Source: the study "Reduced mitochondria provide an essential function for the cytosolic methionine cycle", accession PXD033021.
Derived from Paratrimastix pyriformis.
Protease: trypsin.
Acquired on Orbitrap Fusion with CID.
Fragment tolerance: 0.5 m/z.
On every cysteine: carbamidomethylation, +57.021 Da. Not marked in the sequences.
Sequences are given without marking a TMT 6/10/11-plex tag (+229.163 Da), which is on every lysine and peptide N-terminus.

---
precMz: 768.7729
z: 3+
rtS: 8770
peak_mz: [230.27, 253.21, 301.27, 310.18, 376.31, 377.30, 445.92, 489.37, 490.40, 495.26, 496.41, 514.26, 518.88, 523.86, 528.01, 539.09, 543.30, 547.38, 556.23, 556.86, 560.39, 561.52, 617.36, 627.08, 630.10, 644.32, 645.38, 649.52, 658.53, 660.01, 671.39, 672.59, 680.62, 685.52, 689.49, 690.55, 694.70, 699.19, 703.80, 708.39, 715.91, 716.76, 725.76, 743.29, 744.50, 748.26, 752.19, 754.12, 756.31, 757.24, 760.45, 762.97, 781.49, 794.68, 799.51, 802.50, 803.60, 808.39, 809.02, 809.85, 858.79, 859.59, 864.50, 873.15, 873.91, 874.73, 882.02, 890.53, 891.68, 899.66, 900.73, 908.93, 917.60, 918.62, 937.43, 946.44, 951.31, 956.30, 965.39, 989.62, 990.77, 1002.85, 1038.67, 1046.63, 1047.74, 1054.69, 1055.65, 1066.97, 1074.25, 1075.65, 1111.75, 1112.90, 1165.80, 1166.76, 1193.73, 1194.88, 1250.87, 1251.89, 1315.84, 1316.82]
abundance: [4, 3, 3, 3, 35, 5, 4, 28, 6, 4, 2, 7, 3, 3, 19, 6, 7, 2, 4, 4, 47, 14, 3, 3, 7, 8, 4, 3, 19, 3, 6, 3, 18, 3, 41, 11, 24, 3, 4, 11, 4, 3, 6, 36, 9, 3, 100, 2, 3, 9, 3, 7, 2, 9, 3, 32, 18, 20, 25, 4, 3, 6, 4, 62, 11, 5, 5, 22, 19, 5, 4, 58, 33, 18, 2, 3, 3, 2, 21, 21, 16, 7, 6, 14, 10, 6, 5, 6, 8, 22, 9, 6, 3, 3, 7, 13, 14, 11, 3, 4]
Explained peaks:
y(1) +K 376.31
y(2) +I 489.37
y(3) +A 560.39
y(4) +E 689.49
y(5) +L 802.50
y(6) +D 917.60
y(7) +H 1054.69
y(7)++ 528.01
y(8) +G 1111.75
y(10) +GF 1315.84
y(10)++ 658.53
y(11)++ +V 708.39
y(12)++ +F 781.49
b(1) +A 301.27
b(4) +LET 644.32
b(6) +VF 890.53
b(7) +V 989.62
b(8) +G 1046.63
b(8)++ 523.86
b(9) +F 1193.73
b(11)++ +GH 694.70
b(12)++ +D 752.19
b(13)++ +L 808.39
b(14)++ +E 873.15
b(15)++ +A 908.93
b(16)++ +I 965.39
y(1) M+1 377.30
y(2) M+1 490.40
y(3) M+1 561.52
b(4) M+1 645.38
y(4) M+1 690.55
y(5) M+1 803.60
y(6) M+1 918.62
b(7) M+1 990.77
b(8) M+1 1047.74
y(8) M+1 1112.90
Proposed sequence: ALETVFVGFGHDLEAIK [99%]
Theoretical neutral mass: 2303.2931 Da; Precursor mass error: +1.6 ppm; Backbone bonds with an ion: 14 of 16; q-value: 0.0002; Protein's organism: Paratrimastix pyriformis